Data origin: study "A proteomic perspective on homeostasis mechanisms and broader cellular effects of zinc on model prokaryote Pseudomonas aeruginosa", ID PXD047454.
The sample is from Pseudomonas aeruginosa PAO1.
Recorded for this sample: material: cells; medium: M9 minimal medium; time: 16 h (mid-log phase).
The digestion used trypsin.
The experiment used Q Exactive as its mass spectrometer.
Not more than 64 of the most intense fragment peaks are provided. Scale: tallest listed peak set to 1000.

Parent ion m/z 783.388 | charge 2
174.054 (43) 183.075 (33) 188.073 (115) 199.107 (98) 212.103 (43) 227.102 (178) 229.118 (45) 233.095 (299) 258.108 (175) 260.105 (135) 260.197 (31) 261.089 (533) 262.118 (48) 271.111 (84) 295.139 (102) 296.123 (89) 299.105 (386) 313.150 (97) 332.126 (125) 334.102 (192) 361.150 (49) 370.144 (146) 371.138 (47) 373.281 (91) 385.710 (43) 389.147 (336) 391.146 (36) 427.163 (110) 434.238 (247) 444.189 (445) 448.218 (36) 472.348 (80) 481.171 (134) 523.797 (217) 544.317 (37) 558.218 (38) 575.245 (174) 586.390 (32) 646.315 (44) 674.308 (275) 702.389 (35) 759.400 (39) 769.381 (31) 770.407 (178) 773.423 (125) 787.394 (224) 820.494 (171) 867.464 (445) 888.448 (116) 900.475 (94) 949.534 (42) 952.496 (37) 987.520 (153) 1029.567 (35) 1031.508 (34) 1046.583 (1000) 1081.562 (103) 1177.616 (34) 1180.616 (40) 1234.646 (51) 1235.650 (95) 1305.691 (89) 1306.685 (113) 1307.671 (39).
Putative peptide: MEAGMPESFNVLIK, probability 99%
Chemical formula: C69H112N16O21S2; Explained intensity: 47%; Cleavages seen: 10 of 13; Protein match: DNA-directed RNA polymerase subunit beta (rpoB, Q51561); Residues whose order the peaks leave open: M1-E2, S8-F9, I13-K14
Annotated peaks: 260.197 y2; 373.281 y3; 472.348 y4; 586.390 y5; 820.494 y7; 949.534 y8; 1046.583 y9; 523.797 y9^2; 1177.616 y10; 1234.646 y11; 1305.691 y12; 261.089 b2; 332.126 b3; 389.147 b4; 1029.567 y9-17; 371.138 b4-18; 233.095 a2; 258.108 internal EAG; 260.105 internal AGM; 448.218 internal SFNV; 575.245 internal PESFN; 674.308 internal PESFNV; 1306.685 y12 13C